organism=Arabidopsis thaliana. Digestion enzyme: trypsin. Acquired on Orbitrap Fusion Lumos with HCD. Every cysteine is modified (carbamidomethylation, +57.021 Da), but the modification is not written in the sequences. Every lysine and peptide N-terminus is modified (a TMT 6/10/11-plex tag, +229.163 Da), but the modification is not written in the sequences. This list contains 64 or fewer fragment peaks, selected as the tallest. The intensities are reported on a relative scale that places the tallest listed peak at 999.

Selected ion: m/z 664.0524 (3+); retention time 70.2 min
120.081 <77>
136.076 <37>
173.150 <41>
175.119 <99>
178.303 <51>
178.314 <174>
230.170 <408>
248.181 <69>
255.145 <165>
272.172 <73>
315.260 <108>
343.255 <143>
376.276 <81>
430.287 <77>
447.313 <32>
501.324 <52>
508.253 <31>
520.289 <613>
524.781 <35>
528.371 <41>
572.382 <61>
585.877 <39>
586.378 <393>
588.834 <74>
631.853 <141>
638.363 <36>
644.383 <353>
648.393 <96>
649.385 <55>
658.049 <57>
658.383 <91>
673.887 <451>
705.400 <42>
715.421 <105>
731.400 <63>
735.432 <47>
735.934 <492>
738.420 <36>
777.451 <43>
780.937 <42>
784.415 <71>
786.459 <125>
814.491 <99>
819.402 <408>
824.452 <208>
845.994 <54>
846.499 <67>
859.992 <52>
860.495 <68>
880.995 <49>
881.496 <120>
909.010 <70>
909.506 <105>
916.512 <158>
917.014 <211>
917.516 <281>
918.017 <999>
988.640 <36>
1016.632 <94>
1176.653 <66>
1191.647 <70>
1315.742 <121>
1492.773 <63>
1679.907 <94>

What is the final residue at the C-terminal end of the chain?
Arginine (R)

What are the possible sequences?
1) ISVDAVKPSDTFPR [0.99]

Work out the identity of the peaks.
- y1, 175.119
- y2, 272.172
- y4, 520.289
- y7, 819.402
- y8, 1176.653
- y8^2, 588.834
- y9^2, 638.363
- y10^2, 673.887
- y11^2, 731.400
- y12^2, 780.937
- y13^2, 824.452
- b1, 343.255
- b2, 430.287
- b4, 644.383
- b5, 715.421
- b6, 814.491
- b7^2, 586.378
- b10^2, 735.934
- b11^2, 786.459
- b12^2, 859.992
- y2-NH3, 255.145
- b11-H2O^2, 777.451
- a1, 315.260
- p-H2O^3, 658.049
- p-NH3^3, 658.383
- internal-AVK, 528.371
- Imm-F, 120.081
- intact tag, 230.170
- b12^2 iso1, 860.495

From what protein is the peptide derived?
Glycine dehydrogenase (decarboxylating) 1, mitochondrial (GLDP1, Q94B78), residues 68 to 81 (shared; other genes: 1).

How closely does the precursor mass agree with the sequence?
Calculated m/z 664.0506 implies an error of +2.7 ppm.